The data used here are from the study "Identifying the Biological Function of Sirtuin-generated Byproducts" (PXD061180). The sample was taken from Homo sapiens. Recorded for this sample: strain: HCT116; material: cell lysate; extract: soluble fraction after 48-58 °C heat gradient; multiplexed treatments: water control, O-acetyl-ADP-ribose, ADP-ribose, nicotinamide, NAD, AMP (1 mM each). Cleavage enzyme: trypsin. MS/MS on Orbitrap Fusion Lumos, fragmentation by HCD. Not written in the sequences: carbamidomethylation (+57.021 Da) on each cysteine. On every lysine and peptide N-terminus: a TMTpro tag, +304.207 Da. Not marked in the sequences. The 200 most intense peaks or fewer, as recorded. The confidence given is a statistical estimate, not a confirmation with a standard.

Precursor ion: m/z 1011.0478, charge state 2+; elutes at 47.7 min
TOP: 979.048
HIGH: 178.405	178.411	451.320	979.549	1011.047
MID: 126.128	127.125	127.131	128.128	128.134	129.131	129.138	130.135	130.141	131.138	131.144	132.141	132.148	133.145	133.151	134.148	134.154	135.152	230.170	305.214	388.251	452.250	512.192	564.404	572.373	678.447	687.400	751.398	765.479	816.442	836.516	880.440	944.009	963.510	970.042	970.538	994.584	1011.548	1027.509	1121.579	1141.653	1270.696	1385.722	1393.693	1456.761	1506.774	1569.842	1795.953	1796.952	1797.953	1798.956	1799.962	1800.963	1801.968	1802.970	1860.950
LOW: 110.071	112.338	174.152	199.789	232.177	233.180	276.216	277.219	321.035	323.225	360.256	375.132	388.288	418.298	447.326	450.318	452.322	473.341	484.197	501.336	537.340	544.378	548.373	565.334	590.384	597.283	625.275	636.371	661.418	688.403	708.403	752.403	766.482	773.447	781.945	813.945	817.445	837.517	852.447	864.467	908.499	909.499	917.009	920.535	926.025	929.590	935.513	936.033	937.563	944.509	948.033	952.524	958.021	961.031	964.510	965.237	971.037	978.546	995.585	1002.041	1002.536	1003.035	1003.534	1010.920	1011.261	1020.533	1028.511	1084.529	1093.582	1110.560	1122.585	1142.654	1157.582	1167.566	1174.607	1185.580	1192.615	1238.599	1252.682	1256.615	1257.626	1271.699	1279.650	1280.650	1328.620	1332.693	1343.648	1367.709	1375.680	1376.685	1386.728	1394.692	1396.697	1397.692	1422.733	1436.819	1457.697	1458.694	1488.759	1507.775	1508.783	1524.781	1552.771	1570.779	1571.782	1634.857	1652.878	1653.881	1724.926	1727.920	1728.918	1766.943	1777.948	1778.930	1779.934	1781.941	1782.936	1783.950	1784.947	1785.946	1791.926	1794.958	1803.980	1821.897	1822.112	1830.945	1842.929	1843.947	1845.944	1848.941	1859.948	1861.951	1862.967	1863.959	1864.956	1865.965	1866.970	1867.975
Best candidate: M(+15.99)LADEFGTASNIK (firm)
Modified residues: oxidation on M1; Chemical formula: C76[13C]14H147N17[15N]4O28S; Error: +0.7 ppm; Intensity explained: 69%; Taxon: Homo sapiens; Order not shown by the fragments: none
Assigned peaks: prec-CH4SO++ (979.05), prec++ (1011.05), prec-CH4SO++ isotope (979.55), y1+ (451.32), tag reporter (127.13), tag reporter (131.14), tag reporter (133.15), tag reporter (129.13), tag reporter (131.14), tag reporter (128.13), tag reporter (128.13), tag reporter (132.14), tag reporter (132.15), tag reporter (129.14), tag reporter (130.14), tag reporter (133.15), prec++ isotope (1011.55), tag reporter (130.14), tag reporter (127.13), tag reporter (126.13), tag reporter (135.15), b4-CH4SO+ (687.40), tag reporter (134.15), tag reporter (134.15), y4+ (765.48), y9+ (1270.70), y7+ (994.58), y8+ (1141.65), b5-CH4SO+ (816.44), y5+ (836.52), y2+ (564.40), b1+ (452.25), y3+ (678.45), b12-CH4SO+ (1506.77), tag ion (305.21), b4+ (751.40), b11-CH4SO+ (1393.69), b6-CH4SO+ (963.51), y10+ (1385.72), b5+ (880.44), b8-CH4SO+ (1121.58), b3-CH4SO+ (572.37), y11+ (1456.76), y12+ (1569.84), b6+ (1027.51), y6+ (937.56), b9-CH4SO+ (1192.62), b3+ (636.37), b7-CH4SO+ (1020.53), b2-CH4SO+ (501.34), y9+ isotope (1271.70), b2+ (565.33), b12+ (1570.78), prec-H2O++ (1002.04), b11+ (1457.70), prec-H2O++ 3rd isotope (1003.53), b11-CH4SO+ isotope (1394.69), b8+ (1185.58), b10-CH4SO+ (1279.65), b7+ (1084.53), y9-H2O+ (1252.68), b12-CH4SO+ isotope (1507.78), b9+ (1256.62), y7+ isotope (995.59), prec-H2O++ isotope (1002.54), y1+ isotope (452.32), b10+ (1343.65), a2+ (537.34), y5+ isotope (837.52), b4-CH4SO+ isotope (688.40), b12+ isotope (1571.78), b8-CH4SO+ isotope (1122.59), y4+ isotope (766.48), b9-H2O+ (1238.60), b11+ isotope (1458.69), y8+ isotope (1142.65), b6-CH4SO+ isotope (964.51), y10+ isotope (1386.73), y6-NH3+ (920.54), b8-H2O+ (1167.57), prec-H2O++ 2nd isotope (1003.04), b4+ isotope (752.40), b10-CH4SO+ isotope (1280.65), y10-H2O+ (1367.71), b6+ isotope (1028.51), a5+ (852.45), b9+ isotope (1257.63), b5-CH4SO+ isotope (817.45), y3-NH3+ (661.42), b12-H2O+ (1552.77), b12-CH4SO+ 2nd isotope (1508.78), a8+ (1157.58)